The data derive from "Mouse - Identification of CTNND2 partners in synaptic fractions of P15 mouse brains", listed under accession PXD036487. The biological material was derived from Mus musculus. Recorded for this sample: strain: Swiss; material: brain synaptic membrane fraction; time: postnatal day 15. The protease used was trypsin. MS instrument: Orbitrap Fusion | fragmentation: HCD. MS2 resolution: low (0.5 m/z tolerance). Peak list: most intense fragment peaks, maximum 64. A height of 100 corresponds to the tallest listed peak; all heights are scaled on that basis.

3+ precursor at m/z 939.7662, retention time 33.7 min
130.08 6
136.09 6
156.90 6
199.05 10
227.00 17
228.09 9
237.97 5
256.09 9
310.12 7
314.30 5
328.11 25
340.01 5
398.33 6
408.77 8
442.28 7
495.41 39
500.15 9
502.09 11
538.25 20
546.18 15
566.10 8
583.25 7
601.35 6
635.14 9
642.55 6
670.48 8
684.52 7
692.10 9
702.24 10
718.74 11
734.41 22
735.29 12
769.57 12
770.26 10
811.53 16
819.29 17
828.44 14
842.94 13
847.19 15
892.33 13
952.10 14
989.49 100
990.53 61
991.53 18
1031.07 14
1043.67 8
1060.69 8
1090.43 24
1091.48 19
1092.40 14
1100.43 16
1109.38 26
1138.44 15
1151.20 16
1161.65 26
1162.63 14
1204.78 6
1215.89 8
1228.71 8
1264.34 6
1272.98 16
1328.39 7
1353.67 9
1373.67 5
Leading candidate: GSEPETPSEKVEGSNGAATPSAPVCGSGSK
Estimated probability: 0.90
Molecular formula: C114H185N33O48S | Calculated mass: 2816.2770 Da | Precursor error: -0.1 ppm | Share of listed intensity explained: 49% | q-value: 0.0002 | Protein: SRC kinase signaling inhibitor 1 (Srcin1, Q9QWI6) | Organism: Mus musculus | Precursor neutral mass: 2816.277 Da
Fragment assignments:
| m/z | ion |
|---|---|
| 130.08 | y1-NH3 |
| 256.09 | b3-H2O |
| 495.41 | y11²⁺ |
| 500.15 | b5 |
| 538.25 | y6 |
| 583.25 | b6-H2O |
| 601.35 | b6 |
| 702.24 | y16²⁺ |
| 734.41 | y8 |
| 735.29 | y8 iso1 |
| 892.33 | y10 |
| 989.49 | y11 |
| 990.53 | y11 iso1 |
| 1060.69 | y23²⁺ |
| 1090.43 | y12 |
| 1091.48 | y12 iso1 |
| 1109.38 | y24²⁺ |
| 1161.65 | y13 |
| 1162.63 | y13 iso1 |
| 1272.98 | y27²⁺ |